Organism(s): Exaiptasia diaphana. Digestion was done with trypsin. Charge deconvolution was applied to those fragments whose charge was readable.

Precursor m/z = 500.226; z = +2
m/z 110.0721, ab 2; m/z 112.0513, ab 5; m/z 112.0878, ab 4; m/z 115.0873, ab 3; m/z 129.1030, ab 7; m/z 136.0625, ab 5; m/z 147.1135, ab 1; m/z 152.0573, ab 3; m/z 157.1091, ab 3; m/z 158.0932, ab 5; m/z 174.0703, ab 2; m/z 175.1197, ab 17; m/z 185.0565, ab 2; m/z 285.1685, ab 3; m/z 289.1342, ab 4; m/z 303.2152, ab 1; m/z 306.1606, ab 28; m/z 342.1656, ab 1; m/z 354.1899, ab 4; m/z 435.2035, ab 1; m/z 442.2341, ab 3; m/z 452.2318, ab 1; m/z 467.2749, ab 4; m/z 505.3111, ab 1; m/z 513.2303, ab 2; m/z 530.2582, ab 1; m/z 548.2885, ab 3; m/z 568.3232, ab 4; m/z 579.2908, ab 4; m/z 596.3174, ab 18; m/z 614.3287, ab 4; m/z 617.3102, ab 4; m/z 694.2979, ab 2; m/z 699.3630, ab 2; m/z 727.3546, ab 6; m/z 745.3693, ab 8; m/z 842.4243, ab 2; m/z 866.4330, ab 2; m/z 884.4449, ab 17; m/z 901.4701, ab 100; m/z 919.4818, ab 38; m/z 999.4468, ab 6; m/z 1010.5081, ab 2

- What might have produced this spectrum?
  RQS[Phospho]LEMR
Probability correct: 0.99

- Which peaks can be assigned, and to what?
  [(112.0878, "imm. R-NH3"), (157.1091, "y1-H2O"), (158.0932, "y1-NH3"), (175.1197, "y1"), (285.1685, "b2"), (289.1342, "y2-NH3"), (306.1606, "y2"), (354.1899, "b3-H3PO4"), (435.2035, "y3"), (467.2749, "b4-H3PO4"), (548.2885, "y4"), (596.3174, "b5-H3PO4"), (617.3102, "y5-H3PO4"), (694.2979, "b5"), (727.3546, "b6-H3PO4"), (745.3693, "y6-H3PO4"), (999.4468, "p")]

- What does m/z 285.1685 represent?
  m/z 285.1685, ion b2, the first 2 residues (RQ), charge 1+.

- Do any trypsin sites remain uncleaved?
  The missed-cleavage count is 1, with no cut after R1.